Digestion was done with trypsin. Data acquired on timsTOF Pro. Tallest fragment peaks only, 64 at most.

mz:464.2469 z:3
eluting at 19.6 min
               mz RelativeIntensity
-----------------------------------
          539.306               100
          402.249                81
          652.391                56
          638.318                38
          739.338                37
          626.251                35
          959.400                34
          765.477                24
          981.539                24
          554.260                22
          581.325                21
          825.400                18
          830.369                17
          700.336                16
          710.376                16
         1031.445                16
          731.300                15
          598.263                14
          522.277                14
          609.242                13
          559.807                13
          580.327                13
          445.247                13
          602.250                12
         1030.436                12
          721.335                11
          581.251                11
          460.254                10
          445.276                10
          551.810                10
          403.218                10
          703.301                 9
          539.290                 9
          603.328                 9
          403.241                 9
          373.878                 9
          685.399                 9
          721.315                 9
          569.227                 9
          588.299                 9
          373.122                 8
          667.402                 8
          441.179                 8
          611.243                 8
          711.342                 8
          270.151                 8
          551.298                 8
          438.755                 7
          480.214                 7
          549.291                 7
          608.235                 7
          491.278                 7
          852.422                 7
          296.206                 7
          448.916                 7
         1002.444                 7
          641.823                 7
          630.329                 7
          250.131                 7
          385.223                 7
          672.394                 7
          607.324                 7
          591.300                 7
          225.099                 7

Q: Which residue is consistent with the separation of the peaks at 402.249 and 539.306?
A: Peak-to-peak difference 137.057; matches histidine (H), residue mass 137.059.

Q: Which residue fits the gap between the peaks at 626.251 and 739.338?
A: The observed gap, 113.087, agrees with the residue mass of leucine or isoleucine (L/I), 113.084.

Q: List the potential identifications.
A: GGASHSELIHNLR
Certainty: 0.99
Competing matches: none

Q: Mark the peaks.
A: y3 (402.25); y4 (539.31); y4(2+) (270.15); y5 (652.39); y6 (765.48); y8 (981.54); y8(2+) (491.28); y9(2+) (559.81); y10(2+) (603.33); b7 (626.25); b8 (739.34); b9 (852.42); y3-NH3 (385.22); y4-NH3 (522.28); y7-H2O(2+) (438.76); y9-NH3(2+) (551.30); y11-NH3(2+) (630.33); b7-H2O (608.24); b8-H2O (721.34); a7 (598.26); a8 (711.34); internal SH (225.10)

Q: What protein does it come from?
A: Protein-L-isoaspartate(D-aspartate) O-methyltransferase (PCMT1, P22061), residues 6 to 18.

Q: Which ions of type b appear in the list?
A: b7, b8 and b9.

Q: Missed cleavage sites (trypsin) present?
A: It has none.